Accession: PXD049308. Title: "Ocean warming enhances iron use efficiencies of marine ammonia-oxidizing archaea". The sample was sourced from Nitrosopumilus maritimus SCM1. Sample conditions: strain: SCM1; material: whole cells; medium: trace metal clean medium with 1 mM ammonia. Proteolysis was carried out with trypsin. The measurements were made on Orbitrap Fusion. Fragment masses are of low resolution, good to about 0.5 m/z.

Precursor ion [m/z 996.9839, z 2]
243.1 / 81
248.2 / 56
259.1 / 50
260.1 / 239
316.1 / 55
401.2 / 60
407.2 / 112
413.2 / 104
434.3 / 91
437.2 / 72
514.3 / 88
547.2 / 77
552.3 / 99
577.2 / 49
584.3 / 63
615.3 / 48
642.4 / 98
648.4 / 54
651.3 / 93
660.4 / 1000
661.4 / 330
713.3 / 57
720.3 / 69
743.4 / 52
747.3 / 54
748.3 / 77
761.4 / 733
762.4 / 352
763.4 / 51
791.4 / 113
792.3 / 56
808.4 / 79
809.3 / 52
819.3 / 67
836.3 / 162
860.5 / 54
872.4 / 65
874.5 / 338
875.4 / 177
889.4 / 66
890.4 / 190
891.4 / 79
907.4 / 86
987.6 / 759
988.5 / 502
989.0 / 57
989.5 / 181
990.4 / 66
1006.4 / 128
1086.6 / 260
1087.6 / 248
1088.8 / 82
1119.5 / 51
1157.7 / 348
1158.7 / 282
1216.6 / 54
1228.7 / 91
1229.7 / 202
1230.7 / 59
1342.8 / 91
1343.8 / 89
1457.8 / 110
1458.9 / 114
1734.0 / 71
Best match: VC(cam)FEDNAAVLITPEGETK 0.99
Monoisotopic mass: 1991.9510 Da; Bond coverage: 13 of 17; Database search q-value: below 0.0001; From protein: Large ribosomal subunit protein uL14 (rpl14, A9A5I5); Position in protein: 96-113; Order not shown by the fragments: V1-C2, P13-E14, G15-E16, T17-K18
Fragment matches: b2-NH3 at 243.1 | y2 at 248.2 | b2 at 260.1 | b3 at 407.2 | y4 at 434.3 | y6-H2O at 642.4 | b5 at 651.3 | y6 at 660.4 | y6 13C at 661.4 | y7-H2O at 743.4 | b6-H2O at 747.3 | b6-NH3 at 748.3 | y7 at 761.4 | y7 13C at 762.4 | a7 at 808.4 | b7-NH3 at 819.3 | b7 at 836.3 | y8 at 874.5 | y8 13C at 875.4 | b8-H2O at 889.4 | b8-NH3 at 890.4 | b8-NH3 13C at 891.4 | b8 at 907.4 | y9 at 987.6 | b9 at 1006.4 | y10 at 1086.6 | b10 at 1119.5 | y11 at 1157.7 | y11 13C at 1158.7 | y12 at 1228.7 | y13 at 1342.8 | y13 13C at 1343.8 | y14 at 1457.8 | y14 13C at 1458.9 | y16 at 1734.0